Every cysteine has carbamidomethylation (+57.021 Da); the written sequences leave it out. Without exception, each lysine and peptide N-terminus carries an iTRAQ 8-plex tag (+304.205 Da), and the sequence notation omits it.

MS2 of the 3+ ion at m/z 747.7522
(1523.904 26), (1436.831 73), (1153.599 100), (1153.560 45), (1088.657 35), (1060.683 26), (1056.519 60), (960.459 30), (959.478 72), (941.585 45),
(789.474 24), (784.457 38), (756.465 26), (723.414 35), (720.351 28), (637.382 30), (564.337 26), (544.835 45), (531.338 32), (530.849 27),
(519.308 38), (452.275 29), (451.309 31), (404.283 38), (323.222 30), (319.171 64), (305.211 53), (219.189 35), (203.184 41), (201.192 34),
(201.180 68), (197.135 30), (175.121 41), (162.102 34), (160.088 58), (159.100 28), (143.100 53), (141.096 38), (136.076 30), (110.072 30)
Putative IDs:
1. FKGFPPPVLSEDGSR [0.99]
Elemental formula: C89[13C]14H161N25[15N]2O28; Intensity explained: 37%; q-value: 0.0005; From protein: Myoferlin (Myof, Q69ZN7); Species: Mus musculus; Neutral mass: 2240.235 Da; Order taken from the database: K2-G3, P7-D12, G13-S14
Labelled peaks: 1153.599 [y11]; 959.478 [y9]; 319.171 [y3]; 1056.519 [y10]; 160.088 [y3^2+]; 305.211 [intact tag]; 544.835 [b4^2+]; 941.585 [b3]; 175.121 [y1]; 1088.657 [b4]; 452.275 [b1]

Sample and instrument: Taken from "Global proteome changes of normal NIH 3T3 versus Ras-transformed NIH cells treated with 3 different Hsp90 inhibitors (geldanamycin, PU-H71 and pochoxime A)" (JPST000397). The sample originates from Mus musculus. Recorded for this sample: material: cultured fibroblast cells; time: 24 h treatment; medium: DMEM with 10% fetal bovine serum; mixed in run: normal NIH-3T3 and Ras-transformed NIH-3T3 cells treated with vehicle (DMSO), geldanamycin, PU-H71 or pochoxime A. Digestion enzyme: trypsin. Analysis was carried out on TripleTOF 5600.